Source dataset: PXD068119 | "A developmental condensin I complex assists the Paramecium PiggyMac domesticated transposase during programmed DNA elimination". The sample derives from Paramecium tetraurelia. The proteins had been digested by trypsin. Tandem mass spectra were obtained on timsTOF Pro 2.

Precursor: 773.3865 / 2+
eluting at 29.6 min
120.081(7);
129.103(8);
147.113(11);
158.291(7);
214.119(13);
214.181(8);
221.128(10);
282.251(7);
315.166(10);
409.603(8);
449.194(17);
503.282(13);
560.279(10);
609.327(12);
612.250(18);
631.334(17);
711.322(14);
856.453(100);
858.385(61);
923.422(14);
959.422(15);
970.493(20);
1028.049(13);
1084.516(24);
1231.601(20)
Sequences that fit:
* VNTFNNPQQNIEK, probability 0.99
Molecular formula: C66H104N20O23
Precursor error: +0.1 ppm
Matched intensity: 48%
From protein: Small ribosomal subunit protein mS35 mitochondrial conserved domain-containing protein (GSPATT00020943001, A0DW73)
Position in protein: 90-102
Species: Paramecium tetraurelia
Observed mass: 1544.758 Da
Residues whose order the peaks leave open: V1-N2, F4-N5, P7-Q8, N10-E12
Peak annotations:
y1	147.113
y4	503.282
y5	631.334
y7	856.453
y8	970.493
y10	1231.601
b2	214.119
b3	315.166
y1-H2O	129.103
imm F	120.081